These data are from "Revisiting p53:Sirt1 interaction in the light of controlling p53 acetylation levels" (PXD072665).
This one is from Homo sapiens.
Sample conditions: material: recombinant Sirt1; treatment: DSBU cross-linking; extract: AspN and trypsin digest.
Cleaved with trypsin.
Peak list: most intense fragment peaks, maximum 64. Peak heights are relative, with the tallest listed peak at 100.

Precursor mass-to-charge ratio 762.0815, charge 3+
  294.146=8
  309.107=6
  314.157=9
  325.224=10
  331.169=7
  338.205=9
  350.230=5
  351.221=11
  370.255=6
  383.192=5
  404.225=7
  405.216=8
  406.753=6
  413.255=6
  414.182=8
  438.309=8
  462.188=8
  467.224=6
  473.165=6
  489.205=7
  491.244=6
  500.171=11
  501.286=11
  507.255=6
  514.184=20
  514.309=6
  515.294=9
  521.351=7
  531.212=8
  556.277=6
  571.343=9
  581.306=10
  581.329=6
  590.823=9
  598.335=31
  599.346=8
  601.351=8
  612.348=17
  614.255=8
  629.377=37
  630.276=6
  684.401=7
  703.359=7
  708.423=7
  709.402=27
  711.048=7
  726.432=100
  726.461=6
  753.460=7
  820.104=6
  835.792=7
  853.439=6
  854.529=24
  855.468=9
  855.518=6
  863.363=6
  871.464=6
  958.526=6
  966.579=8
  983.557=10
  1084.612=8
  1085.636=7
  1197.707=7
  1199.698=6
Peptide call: LCCNPVKLSEITEKPPRTQK (very likely, 90%)
Molecular formula: C98H170N28O30S2; Protein match: NAD-dependent protein deacetylase sirtuin-1 (SIRT1, Q96EB6); Position in protein: 500-519; Protein's organism: Homo sapiens; Neutral mass: 2283.223 Da
Annotated peaks:
726.432  y6
629.377  y5
709.402  y6-NH3
854.529  y7
514.184  b5-NH3
612.348  y5-NH3
983.557  y8
325.224  internal PVK
515.294  y4-NH3
1084.612  y9
599.346  y10²⁺
414.182  internal CNPV
438.309  internal PVKL
531.212  b5
708.423  y6-H2O
1197.707  y10
871.464  b8
630.276  b6
853.439  b8-H2O
514.309  y4-H2O